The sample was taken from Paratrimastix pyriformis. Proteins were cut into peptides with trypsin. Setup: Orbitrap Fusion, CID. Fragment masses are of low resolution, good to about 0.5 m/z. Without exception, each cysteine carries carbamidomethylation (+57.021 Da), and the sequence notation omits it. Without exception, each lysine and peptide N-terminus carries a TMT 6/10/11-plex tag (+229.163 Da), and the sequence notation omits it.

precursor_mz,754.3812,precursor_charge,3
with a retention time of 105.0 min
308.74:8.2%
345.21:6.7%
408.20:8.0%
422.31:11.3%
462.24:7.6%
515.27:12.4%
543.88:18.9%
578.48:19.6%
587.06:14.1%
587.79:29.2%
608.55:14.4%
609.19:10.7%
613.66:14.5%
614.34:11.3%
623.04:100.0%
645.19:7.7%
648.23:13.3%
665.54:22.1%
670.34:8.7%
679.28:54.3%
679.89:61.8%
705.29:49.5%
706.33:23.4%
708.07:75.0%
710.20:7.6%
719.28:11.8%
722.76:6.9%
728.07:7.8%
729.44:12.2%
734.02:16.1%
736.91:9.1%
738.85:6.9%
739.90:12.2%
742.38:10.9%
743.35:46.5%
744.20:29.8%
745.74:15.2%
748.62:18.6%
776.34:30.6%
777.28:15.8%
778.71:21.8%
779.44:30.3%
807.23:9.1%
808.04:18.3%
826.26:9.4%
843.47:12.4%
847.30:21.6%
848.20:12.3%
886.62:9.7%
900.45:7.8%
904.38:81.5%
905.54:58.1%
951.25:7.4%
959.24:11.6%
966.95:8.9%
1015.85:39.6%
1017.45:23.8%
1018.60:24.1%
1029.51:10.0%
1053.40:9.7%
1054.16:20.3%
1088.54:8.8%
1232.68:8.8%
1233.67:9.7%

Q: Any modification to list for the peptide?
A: No modification to report.

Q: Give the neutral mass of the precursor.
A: Evaluating 3 × (m/z − 1.00728) gives 2260.122 Da.

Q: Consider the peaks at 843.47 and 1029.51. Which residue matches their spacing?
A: Gap of 186.04 observed, consistent with residue mass 186.08 for tryptophan (W).

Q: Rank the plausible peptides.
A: DRDGAVWGSALGAAGWTEGR, high, 99%

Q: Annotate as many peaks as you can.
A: 623.04 b10²⁺; 904.38 y9; 708.07 b12²⁺; 905.54 y9 isotope; 679.28 b11²⁺; 705.29 y6; 743.35 b13²⁺; 1015.85 b18²⁺; 776.34 y7; 1017.45 y10; 706.33 y6 isotope; 778.71 b14²⁺; 847.30 y8; 543.88 b8²⁺; 748.62 parent-H2O³⁺; 777.28 y7 isotope; 648.23 y5; 515.27 b7²⁺; 843.47 b6; 848.20 y8 isotope; 959.24 y19²⁺; 422.31 b6²⁺; 1029.51 b7; 807.23 b15²⁺; 1088.54 y11; 1232.68 y13; 670.34 b11-H2O²⁺; 308.74 b3²⁺; 900.45 b16²⁺; 462.24 y4; 710.20 y14²⁺; 951.25 b17²⁺; 345.21 b1

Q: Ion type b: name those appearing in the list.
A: b1, b3, b6, b7, b8, b10, b11, b12, b13, b14, b15, b16, b17 and b18.